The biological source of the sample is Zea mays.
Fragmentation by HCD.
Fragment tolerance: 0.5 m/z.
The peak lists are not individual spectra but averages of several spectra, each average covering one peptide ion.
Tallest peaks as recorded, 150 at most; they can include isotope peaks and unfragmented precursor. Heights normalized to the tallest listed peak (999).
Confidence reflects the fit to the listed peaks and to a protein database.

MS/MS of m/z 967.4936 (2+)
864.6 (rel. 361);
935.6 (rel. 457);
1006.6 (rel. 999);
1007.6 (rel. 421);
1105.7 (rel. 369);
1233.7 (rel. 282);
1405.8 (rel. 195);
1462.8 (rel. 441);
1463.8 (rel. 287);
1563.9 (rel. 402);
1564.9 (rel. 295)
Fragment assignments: y8 (864.6), y9 +A (935.6), y10 +A (1006.6), y11 +V (1105.7), y12 +Q (1233.7), y14 +GD (1405.8), y15 +G (1462.8), y16 +T (1563.9), y10 13C (1007.6), y15 13C (1463.8), y16 13C (1564.9)
Best candidate: LTGVTGGDQVAAAMGIYGPR, strong, 90%
Modified residues: none
Matched intensity: 100%
Bonds covered: 8 of 19